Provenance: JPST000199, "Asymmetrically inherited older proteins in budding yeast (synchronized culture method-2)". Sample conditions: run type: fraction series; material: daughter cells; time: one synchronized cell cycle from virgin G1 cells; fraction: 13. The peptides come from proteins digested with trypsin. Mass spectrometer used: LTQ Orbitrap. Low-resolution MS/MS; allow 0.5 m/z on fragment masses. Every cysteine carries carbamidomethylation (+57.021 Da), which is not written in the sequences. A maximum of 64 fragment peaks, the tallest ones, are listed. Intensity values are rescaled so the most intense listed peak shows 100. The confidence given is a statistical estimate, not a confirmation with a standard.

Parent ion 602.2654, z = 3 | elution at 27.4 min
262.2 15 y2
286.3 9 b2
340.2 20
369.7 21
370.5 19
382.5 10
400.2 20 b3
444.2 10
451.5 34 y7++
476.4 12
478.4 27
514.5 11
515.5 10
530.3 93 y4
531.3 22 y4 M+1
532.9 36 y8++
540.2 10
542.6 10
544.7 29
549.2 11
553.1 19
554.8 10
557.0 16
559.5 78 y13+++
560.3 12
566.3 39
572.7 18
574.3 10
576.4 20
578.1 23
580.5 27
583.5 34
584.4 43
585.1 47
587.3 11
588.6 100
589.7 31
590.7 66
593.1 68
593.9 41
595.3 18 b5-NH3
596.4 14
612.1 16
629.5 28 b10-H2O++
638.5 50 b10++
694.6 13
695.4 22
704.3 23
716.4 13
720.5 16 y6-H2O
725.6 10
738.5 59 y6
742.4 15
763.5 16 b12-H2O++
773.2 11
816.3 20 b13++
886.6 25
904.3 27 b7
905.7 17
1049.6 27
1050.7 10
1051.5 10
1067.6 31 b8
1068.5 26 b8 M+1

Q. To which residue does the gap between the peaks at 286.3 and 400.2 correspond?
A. The difference is 113.9, which corresponds to asparagine (N), residue mass 114.0.

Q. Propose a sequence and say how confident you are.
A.
1) ERNPDEYYHAMHSR (firm, 99%)